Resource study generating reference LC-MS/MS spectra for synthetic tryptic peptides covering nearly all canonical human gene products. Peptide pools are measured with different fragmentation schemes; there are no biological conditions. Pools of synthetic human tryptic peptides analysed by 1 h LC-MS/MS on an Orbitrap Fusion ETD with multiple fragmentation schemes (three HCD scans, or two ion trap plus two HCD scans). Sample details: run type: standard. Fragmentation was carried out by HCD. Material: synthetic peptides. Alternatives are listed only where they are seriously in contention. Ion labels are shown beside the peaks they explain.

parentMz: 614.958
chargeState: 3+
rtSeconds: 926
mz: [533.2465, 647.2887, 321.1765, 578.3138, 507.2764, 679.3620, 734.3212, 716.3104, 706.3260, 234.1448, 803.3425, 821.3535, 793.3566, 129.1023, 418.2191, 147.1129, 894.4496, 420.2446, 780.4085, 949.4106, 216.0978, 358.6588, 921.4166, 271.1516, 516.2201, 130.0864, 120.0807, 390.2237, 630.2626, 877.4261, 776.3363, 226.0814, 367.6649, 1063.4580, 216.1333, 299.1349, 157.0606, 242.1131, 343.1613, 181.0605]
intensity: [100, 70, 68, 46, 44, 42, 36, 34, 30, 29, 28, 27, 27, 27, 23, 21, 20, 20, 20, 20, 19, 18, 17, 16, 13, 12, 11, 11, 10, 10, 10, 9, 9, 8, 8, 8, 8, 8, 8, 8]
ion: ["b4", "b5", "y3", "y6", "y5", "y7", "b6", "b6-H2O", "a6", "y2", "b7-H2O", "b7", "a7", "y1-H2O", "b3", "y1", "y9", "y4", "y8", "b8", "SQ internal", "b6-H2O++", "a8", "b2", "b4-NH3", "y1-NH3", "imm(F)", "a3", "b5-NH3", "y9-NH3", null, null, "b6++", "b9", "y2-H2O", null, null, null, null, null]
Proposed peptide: RNFDNSSQNTTASVSSK
Posterior probability: 99%
Could also be: n/a
Molecular formula: C73H119N25O31
Monoisotopic mass: 1841.8504 Da
Precursor neutral mass: 1841.852 Da
Residues the ladder does not order: R1-N2